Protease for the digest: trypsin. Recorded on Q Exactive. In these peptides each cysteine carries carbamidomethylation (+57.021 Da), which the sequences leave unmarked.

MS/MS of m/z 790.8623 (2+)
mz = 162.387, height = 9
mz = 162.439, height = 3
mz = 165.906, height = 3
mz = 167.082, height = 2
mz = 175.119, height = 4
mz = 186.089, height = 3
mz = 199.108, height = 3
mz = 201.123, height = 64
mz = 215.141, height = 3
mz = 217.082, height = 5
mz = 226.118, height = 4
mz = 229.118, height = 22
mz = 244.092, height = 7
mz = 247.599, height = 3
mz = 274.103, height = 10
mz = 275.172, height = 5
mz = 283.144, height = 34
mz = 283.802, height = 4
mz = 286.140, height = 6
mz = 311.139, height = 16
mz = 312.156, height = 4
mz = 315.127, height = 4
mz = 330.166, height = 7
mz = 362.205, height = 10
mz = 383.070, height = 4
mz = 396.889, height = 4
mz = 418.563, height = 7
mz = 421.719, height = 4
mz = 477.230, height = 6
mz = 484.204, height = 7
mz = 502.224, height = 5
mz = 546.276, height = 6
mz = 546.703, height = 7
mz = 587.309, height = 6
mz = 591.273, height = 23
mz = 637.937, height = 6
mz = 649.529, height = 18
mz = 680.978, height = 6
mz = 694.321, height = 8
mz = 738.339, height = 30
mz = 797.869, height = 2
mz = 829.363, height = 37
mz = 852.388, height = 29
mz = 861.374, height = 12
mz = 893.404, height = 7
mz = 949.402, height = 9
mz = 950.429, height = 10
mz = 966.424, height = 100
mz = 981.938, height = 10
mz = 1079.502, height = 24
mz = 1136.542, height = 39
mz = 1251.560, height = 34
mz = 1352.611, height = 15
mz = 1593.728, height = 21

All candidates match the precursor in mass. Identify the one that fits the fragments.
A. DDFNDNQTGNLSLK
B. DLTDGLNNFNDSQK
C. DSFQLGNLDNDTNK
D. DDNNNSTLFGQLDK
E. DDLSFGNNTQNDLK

B: DLTDGLNNFNDSQK. b and y ion matches: 0 for A, 14 for B, 3 for C, 0 for D and 0 for E.

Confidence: very strong, 99%
What each peak is:
  275.172 y2 +QK
  362.205 y3 +S
  477.230 y4 +D
  591.273 y5 +N
  738.339 y6 +F
  852.388 y7 +N
  966.424 y8 +N
  1079.502 y9 +L
  1136.542 y10 +G
  1251.560 y11 +D
  1352.611 y12 +T
  229.118 b2 +DL
  330.166 b3 +T
  502.224 b5 +DG
  949.402 y8-NH3
  312.156 b3-H2O
  484.204 b5-H2O
  201.123 a2
  215.141 int. LT
  217.082 int. TD
  274.103 int. TDG
  286.140 int. DGL